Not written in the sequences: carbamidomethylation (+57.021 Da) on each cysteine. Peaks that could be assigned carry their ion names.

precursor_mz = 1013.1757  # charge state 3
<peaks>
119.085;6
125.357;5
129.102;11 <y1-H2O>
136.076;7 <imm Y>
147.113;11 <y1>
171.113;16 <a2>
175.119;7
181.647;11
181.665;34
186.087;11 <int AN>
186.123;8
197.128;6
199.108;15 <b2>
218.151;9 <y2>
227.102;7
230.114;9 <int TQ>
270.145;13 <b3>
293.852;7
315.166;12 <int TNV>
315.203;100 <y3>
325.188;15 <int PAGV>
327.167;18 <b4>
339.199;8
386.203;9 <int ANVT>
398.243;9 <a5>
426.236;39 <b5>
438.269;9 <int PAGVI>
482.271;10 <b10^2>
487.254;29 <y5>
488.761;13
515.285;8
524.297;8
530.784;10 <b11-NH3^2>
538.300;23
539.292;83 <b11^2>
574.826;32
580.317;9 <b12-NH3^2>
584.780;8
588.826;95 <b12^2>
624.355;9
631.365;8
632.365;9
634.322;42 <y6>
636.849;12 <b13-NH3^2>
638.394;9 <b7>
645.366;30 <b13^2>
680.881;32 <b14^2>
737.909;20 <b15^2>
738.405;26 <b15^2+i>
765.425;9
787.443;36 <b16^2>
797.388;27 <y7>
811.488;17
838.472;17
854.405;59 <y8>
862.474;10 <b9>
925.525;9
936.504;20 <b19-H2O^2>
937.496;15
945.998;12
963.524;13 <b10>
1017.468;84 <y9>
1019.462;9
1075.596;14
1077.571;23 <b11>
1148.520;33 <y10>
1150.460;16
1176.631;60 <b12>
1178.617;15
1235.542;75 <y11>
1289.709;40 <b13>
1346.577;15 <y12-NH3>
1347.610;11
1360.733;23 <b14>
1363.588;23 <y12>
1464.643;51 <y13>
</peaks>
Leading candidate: TPAGVIVSHTNVIANVTQSMYGYFGDPAK
Estimated probability: 0.99
PTMs: none; Formula: C136H209N35O42S; Mass error: +1.2 ppm; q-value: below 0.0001; Neutral mass: 3036.505 Da

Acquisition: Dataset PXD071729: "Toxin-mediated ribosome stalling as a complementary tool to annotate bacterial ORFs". Sample from Mycobacterium tuberculosis H37Rv. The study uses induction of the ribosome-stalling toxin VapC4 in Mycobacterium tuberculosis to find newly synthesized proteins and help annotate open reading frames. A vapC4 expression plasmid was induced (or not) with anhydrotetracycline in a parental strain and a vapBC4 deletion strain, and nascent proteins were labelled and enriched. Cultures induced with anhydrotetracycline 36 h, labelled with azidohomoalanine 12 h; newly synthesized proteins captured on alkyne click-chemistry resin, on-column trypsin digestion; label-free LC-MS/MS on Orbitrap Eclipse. Proteolysis: trypsin. For these measurements the instrument was Orbitrap Eclipse.